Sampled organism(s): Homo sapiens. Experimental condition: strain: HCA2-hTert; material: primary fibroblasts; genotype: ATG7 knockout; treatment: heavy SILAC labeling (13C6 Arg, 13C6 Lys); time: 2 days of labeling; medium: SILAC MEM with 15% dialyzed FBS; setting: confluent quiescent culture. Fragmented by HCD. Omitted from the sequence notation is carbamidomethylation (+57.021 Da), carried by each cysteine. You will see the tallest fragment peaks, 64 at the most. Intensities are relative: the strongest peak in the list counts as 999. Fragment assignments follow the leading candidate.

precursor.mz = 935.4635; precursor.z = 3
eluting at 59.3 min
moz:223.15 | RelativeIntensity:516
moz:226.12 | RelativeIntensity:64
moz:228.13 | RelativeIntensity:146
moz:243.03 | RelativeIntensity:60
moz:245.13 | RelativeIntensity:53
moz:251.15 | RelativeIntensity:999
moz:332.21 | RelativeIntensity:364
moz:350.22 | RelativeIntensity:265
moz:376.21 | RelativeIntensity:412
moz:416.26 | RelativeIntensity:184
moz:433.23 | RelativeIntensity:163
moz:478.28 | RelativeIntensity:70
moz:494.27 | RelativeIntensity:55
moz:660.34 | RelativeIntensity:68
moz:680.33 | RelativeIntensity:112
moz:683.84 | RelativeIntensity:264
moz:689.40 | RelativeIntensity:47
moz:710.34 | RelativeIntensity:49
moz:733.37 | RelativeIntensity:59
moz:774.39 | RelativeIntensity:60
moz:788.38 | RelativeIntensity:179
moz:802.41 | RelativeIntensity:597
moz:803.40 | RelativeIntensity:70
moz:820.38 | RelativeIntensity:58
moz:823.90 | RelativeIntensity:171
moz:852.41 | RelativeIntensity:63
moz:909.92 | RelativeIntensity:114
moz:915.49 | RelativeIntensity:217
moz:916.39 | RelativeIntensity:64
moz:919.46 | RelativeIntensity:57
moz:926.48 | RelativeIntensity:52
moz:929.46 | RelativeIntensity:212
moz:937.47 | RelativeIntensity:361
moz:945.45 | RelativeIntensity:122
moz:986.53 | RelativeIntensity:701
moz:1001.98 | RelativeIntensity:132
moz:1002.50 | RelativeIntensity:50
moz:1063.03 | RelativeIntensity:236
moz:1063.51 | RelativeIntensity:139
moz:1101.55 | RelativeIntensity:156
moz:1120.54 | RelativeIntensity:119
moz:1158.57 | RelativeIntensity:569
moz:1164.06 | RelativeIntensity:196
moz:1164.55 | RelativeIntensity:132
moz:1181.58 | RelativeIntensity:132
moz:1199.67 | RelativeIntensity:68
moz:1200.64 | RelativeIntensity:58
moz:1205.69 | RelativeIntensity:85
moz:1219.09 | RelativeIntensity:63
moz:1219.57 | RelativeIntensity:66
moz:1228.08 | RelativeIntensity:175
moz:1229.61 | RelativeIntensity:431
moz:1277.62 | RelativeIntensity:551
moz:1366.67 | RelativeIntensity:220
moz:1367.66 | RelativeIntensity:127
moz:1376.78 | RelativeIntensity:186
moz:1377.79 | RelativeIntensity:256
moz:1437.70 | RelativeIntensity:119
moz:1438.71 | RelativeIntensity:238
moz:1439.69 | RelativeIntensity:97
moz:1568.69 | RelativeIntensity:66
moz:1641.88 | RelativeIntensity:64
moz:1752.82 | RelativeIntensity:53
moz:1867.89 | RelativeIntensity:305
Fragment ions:
416.26 y3
802.41 y7
915.49 y8
986.53 y9
1101.55 y10
1158.57 y11
1229.61 y12
1366.67 y13
683.84 y13^2
1437.70 y14
1867.89 y17
1063.03 y20^2
1120.54 y21^2
1164.06 y22^2
1228.08 y23^2
1277.62 y24^2
251.15 b2
350.22 b3
478.28 b4
680.33 b6
937.47 b9
1181.58 b11
1367.66 b12
1438.71 b13
788.38 b14^2
823.90 b15^2
852.41 b16^2
909.92 b17^2
945.45 b18^2
1001.98 b19^2
710.34 y14-18^2
803.40 y15-18^2
1752.82 y16-18
1219.09 y23-18^2
1219.57 y23-17^2
332.21 b3-18
820.38 b8-18
919.46 b9-18
1164.55 b11-17
223.15 a2
929.46 parent-18^3
228.13 internal VQ
245.13 internal PF
Peptide call: HLVQSDGTVPFWAHAGN[+0.9840]AIPSSDQIR
Match confidence: 99%
Mods: deamidation on N17
Elemental formula: C124H186N36O39
Monoisotopic mass: 2803.3678 Da
Precursor error: +0.3 ppm
Explained intensity: 82%
Bond coverage: 16 of 25
Protein match: Protein ERGIC-53 (LMAN1, P49257)
Location: 56-81
Neutral mass: 2803.369 Da